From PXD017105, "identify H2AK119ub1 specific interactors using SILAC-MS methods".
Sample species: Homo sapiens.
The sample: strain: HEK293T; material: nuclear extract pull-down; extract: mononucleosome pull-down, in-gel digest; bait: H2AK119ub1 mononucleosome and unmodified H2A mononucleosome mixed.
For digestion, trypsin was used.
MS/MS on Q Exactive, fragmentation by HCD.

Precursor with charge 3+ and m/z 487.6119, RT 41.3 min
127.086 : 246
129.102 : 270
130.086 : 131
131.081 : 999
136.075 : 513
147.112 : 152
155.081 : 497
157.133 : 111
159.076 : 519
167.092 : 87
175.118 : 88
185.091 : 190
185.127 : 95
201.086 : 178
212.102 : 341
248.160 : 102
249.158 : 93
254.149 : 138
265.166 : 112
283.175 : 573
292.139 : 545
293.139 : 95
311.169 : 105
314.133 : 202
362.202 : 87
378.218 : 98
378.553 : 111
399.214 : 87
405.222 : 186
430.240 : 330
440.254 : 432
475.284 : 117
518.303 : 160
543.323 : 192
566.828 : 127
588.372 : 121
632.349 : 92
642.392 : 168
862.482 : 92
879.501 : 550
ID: SALGPGVPH[Carbamidomethyl]IINTK, probability 0.75
Precursor neutral mass: 1459.814 Da
Peak identities:
internal GP-CO	127.086
y(1)-H2O	129.102
y(1)-NH3	130.086
a(2)	131.081
y(1)	147.112
internal GP	155.081
internal AL-CO	157.133
b(2)	159.076
internal AL	185.127
internal GPG	212.102
y(2)	248.160
b(3)-H2O	254.149
internal PH[Carbamidomethyl]	292.139
b(4)-H2O	311.169
y(3)	362.202
internal PH[Carbamidomethyl]I	405.222
y(7)(2+)	440.254
y(4)	475.284
y(9)(2+)	518.303
y(10)(2+)	566.828
y(5)	588.372
internal PH[Carbamidomethyl]IIN	632.349
y(7)-NH3	862.482
y(7)	879.501